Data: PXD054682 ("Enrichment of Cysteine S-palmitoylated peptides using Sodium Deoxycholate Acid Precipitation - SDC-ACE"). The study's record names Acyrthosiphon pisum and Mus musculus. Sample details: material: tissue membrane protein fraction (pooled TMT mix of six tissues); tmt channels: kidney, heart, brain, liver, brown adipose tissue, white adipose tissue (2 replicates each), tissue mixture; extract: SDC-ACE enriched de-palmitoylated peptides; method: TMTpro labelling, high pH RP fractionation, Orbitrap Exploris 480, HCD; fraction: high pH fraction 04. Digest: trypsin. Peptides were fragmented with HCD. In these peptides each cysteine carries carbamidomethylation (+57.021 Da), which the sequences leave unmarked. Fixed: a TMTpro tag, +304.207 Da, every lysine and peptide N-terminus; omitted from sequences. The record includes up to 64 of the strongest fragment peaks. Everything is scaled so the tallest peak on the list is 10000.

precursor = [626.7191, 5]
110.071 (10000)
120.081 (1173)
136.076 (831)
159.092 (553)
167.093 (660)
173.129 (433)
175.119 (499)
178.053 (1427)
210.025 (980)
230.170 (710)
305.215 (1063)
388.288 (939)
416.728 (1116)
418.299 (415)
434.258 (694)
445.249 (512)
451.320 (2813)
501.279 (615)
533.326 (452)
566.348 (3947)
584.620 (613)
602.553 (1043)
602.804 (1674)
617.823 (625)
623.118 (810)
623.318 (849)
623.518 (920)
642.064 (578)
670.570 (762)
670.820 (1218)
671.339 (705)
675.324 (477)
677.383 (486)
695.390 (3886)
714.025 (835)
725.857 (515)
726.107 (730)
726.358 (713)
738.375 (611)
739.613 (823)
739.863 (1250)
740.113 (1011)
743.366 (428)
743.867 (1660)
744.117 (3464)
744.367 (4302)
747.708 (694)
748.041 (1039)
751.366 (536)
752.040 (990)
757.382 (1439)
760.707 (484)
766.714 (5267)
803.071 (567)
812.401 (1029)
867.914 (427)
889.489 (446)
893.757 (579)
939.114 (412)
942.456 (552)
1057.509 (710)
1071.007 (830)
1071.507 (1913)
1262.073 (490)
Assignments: 451.320 y1, 566.348 y2, 695.390 y3, 416.728 y4++, 434.258 b1, 533.326 b2, 617.823 b7++, 584.620 b11+++, 671.339 b13+++, 714.025 b14+++, 747.708 b15+++, 766.714 b16+++, 812.401 b17+++, 893.757 b19+++, 677.383 y3-H2O, 867.914 b11-NH3++, 623.118 precursor-H2O^5, 623.318 precursor-NH3^5, 110.071 immonium H, 120.081 immonium F, 159.092 immonium W, 305.215 intact tag, 623.518 precursor-NH3^5 13C, 748.041 b15+++ 13C
Match: EVTRWEECSNRFLQTGHEDK (99%)
PTMs: only the fixed ones
Elemental formula: C122[13C]14H211N35[15N]4O43S
Monoisotopic mass: 3128.5595 Da
Error: -0.1 ppm
Intensity explained: 51%
Cleavages seen: 11 of 19
Protein's organism: Mus musculus
Order not fixed by the main ion series: T3-E7, C8-R11, F12-L13